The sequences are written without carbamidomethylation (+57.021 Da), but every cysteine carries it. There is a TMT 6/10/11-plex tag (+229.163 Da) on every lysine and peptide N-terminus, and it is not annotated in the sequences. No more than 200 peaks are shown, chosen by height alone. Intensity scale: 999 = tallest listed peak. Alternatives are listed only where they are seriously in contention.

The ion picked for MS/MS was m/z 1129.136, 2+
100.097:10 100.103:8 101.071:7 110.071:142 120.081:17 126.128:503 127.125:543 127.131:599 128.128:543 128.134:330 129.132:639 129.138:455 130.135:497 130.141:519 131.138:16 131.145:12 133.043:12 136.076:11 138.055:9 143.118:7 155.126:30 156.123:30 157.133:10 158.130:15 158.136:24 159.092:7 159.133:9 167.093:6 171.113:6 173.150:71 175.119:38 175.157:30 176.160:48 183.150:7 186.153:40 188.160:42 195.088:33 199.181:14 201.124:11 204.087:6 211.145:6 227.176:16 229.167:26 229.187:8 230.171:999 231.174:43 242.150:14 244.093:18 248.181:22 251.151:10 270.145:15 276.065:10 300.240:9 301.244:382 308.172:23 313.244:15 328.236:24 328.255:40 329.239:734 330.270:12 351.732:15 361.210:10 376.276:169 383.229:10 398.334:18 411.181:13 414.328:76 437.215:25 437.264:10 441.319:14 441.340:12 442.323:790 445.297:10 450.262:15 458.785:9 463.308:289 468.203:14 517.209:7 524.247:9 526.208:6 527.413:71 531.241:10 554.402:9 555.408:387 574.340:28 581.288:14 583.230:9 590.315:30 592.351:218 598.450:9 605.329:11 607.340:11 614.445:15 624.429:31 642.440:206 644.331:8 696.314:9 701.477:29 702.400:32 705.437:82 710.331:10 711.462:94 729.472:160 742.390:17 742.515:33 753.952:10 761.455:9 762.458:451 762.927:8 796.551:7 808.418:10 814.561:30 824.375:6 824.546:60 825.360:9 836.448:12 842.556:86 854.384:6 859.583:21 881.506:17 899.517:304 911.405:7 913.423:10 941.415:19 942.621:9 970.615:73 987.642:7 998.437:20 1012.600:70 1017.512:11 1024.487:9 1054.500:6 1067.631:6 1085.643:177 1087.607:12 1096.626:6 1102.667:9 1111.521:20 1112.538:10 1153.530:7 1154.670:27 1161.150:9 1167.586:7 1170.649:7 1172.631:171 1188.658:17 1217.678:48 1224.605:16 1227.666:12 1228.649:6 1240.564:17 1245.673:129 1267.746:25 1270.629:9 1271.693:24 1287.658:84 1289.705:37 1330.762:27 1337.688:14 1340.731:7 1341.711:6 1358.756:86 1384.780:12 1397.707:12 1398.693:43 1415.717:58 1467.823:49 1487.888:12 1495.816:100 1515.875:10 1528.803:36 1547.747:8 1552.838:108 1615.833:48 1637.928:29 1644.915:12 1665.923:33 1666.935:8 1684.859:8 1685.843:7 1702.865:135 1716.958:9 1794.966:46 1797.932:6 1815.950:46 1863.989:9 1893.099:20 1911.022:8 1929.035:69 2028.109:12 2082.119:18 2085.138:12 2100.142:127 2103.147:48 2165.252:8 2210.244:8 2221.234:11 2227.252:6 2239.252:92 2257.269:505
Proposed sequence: VLISSLQDCLHGIESK
ID confidence: 99%
Molecular formula: C93[13C]8H171N23[15N]2O30S; Monoisotopic mass: 2256.2553 Da; Backbone bonds with an ion: 15 of 15; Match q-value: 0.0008; Source protein: Cleavage and polyadenylation specificity factor subunit 6 (CPSF6, Q16630); Location: 468-483; Order not shown by the fragments: none
Assignments: 101.071 = immonium Q, 110.071 = immonium H, 126.128 = tag reporter, 127.125 = tag reporter, 127.131 = tag reporter, 128.128 = tag reporter, 128.134 = tag reporter, 129.132 = tag reporter, 129.138 = tag reporter, 130.135 = tag reporter, 130.141 = tag reporter, 131.138 = tag reporter, 131.145 = tag reporter, 133.043 = immonium C(cam), 143.118 = int GI-CO, 167.093 = int HG-CO, 171.113 = int GI, 195.088 = int HG, 199.181 = int LI-CO, 201.124 = int IS, 227.176 = int LI, 230.171 = whole tag, 231.174 = whole tag 13C, 242.150 = int LQ, 244.093 = int QD, 251.151 = int LH, 276.065 = int DC, 301.244 = a1, 308.172 = int LHG, 329.239 = b1, 376.276 = y1, 411.181 = int CLH, 414.328 = a2, 437.215 = int HGIE, 442.323 = b2, 445.297 = y2-H2O, 463.308 = y2, 468.203 = int CLHG, 517.209 = int LQDC, 526.208 = int DCLH, 527.413 = a3, 555.408 = b3, 574.340 = y3-H2O, 592.351 = y3, 614.445 = a4, 624.429 = b4-H2O, 642.440 = b4, 644.331 = y9++, 701.477 = a5, 705.437 = y4, 711.462 = b5-H2O, 729.472 = b5, 762.458 = y5, 808.418 = y12++, 814.561 = a6, 824.546 = b6-H2O, 842.556 = b6, 881.506 = y6-H2O, 899.517 = y6, 942.621 = a7, 970.615 = b7, 1012.600 = y7, 1067.631 = b8-H2O, 1085.643 = b8, 1172.631 = y8, 1217.678 = a9, 1227.666 = b9-H2O, 1228.649 = b9-NH3, 1245.673 = b9, 1270.629 = y9-NH3, 1287.658 = y9, 1330.762 = a10, 1358.756 = b10, 1397.707 = y10-H2O, 1398.693 = y10-NH3, 1415.717 = y10, 1467.823 = a11, 1495.816 = b11, 1528.803 = y11, 1552.838 = b12, 1615.833 = y12, 1637.928 = a13, 1665.923 = b13, 1666.935 = b13 13C, 1684.859 = y13-H2O, 1702.865 = y13, 1794.966 = b14, 1797.932 = y14-H2O, 1815.950 = y14, 1863.989 = b15-H2O, 1911.022 = y15-H2O, 1929.035 = y15, 2257.269 = precursor

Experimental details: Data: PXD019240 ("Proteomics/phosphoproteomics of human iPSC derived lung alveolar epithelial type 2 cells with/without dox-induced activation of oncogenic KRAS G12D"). The sample material stems from Homo sapiens. The sample: strain: iPSC line with NKX2-1 GFP and SFTPC tdTomato reporters; material: iPSC-derived alveolar epithelial type 2 cells; genotype: doxycycline-inducible KRAS G12D in AAVS1; extract: whole proteome; tmt mix: doxycycline vs vehicle. Enzyme used for proteolysis: trypsin. Acquisition instrument: Q Exactive HF-X. The software merged each recognised isotope cluster into one peak at charge 1.